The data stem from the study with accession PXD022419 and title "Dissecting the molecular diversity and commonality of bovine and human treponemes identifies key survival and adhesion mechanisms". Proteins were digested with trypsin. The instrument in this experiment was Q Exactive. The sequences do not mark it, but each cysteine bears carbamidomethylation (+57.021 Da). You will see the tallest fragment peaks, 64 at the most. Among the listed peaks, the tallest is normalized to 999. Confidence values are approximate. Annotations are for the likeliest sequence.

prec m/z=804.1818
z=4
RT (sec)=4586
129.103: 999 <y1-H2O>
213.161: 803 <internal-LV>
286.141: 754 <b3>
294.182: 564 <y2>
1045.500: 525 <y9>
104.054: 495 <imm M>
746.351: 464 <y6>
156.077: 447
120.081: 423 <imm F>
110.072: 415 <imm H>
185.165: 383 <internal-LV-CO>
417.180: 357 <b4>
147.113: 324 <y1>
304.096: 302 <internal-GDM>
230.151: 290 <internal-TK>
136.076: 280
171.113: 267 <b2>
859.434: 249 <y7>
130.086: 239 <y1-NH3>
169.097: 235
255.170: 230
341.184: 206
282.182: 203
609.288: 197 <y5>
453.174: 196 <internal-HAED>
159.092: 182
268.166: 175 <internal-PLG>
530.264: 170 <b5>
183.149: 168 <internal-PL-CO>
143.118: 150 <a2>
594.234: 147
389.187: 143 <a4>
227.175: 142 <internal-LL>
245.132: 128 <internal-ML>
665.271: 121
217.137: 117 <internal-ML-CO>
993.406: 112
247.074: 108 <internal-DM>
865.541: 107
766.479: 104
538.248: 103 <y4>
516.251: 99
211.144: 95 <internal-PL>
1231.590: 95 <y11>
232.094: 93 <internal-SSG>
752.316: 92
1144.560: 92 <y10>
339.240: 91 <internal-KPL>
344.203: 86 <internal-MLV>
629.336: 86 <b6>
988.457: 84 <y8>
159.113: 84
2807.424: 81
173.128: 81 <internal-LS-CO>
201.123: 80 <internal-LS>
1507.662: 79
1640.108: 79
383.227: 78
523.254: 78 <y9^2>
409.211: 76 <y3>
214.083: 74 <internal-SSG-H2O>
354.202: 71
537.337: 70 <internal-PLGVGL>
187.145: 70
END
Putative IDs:
1. IGDMLVLTKPLGVGLLSSGMSVGEIHAEDFK, probability 99%
Modified residues: none | Matched intensity: 78% | Bonds covered: 16 of 30 | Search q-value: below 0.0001 | Neutral mass: 3212.698 Da